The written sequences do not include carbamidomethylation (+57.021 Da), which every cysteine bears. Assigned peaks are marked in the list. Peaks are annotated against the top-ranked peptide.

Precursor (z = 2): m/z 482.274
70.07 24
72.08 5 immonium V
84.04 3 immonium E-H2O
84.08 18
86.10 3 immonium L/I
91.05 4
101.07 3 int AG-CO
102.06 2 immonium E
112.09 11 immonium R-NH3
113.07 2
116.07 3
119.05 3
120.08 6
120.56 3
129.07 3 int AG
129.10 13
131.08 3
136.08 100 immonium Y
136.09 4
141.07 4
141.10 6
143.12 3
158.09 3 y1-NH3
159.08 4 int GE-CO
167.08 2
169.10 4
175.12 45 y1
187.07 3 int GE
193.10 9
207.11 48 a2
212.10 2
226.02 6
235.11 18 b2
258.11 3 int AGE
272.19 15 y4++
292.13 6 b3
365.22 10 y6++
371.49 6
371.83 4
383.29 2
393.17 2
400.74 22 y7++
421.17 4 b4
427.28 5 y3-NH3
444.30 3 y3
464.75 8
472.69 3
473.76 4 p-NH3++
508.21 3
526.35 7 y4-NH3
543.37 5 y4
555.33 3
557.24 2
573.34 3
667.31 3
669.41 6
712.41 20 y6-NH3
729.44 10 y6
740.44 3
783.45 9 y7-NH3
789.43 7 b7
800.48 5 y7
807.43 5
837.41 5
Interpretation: YAGEVIRR (0.99)
Mods: none | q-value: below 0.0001 | Protein: Large ribosomal subunit protein uL6 (rplF, A0ABY6IA43) | Protein positions: 165-172 | Taxon: Streptomyces peucetius

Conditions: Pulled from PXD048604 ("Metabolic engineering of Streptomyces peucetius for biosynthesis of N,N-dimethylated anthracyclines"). Organism of origin: Streptomyces peucetius subsp. caesius. Proteolytic enzyme: trypsin. Acquisition details: instrument Q Exactive HF, fragmentation HCD.